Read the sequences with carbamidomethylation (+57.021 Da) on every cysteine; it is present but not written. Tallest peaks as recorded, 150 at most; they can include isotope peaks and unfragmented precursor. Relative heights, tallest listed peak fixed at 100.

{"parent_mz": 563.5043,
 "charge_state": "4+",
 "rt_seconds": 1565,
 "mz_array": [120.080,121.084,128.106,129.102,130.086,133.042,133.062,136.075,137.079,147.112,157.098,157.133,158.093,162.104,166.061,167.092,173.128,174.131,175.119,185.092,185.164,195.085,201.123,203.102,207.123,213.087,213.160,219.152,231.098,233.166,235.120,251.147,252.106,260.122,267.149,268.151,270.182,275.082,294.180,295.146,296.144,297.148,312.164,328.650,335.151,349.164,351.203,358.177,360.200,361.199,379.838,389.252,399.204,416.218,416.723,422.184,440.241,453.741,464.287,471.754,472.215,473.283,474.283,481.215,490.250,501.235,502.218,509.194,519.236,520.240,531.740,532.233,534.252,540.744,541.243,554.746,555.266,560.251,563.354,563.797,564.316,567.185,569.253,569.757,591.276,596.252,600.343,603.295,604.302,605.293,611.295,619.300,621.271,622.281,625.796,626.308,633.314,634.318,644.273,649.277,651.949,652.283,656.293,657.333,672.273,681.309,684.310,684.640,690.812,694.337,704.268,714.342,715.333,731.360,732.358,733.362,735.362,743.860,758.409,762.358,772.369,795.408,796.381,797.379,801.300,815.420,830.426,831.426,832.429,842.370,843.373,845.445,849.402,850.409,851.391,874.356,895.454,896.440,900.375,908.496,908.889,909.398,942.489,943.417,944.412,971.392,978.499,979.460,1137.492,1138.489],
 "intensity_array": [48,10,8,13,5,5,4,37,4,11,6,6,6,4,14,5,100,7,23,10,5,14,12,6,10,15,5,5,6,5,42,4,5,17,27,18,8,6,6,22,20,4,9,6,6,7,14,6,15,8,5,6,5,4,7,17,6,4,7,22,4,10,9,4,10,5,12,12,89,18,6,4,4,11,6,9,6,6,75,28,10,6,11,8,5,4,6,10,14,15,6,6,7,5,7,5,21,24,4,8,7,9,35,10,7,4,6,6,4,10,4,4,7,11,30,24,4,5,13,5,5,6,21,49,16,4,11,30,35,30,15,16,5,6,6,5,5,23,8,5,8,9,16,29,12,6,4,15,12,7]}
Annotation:
- 173.128: a2+
- 519.236: y4+
- 136.075: Y immonium
- 656.293: y5+
- 842.370: y6+
- 943.417: y7+
- 175.119: y1+
- 520.240: y4+ M+1
- 260.122: y4++
- 422.184: y3+
- 801.300: internal-PHNCYE
- 843.373: y6+ M+1
- 944.412: y7+ M+1
- 509.194: internal-PHNC
- 1137.492: y9+
- 201.123: b2+
- 502.218: y4-NH3+
- 569.253: y9++
- 540.744: y8++
- 652.283: y15+++ M+1
- 909.398: y14++ M+1
- 270.182: a3+
- 569.757: y9++ M+1
- 908.889: y14++
- 900.375: y14-NH3++
- 174.131: a2+ M+1
- 1138.489: y9+ M+1
- 625.796: y10++
- 349.164: internal-PHN
- 651.949: y15+++
- 560.251: y9-H2O++
- 541.243: y8++ M+1
- 328.650: y5++
- 158.093: y1-NH3+
- 335.151: y2+
- 567.185: internal-NCYE
- 684.310: y16+++
- 684.640: y16+++ M+1
- 531.740: y8-H2O++
- 133.042: C(cam) immonium
- 379.838: y9+++
- 681.309: y11-H2O++
- 472.215: y7++
- 137.079: Y immonium M+1
- 532.233: y8-NH3++
Top candidate: SIPHNCYEIGHTWHPSCR (99%)
Chemical formula: C97H139N31O28S2 | Monoisotopic mass: 2249.9847 Da | Error: +1.5 ppm | Intensity explained: 36% | Cleavages seen: 13 of 17 | From protein: Transmembrane protein 135 (Tmem135, Q9CYV5) | Precursor neutral mass: 2249.988 Da

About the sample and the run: Species sampled: Mus musculus. Recorded for this sample: material: liver; extract: carbamyl-lysine peptide immunoenrichment. Digestion: trypsin. Run on Orbitrap Fusion Lumos, fragmented with HCD.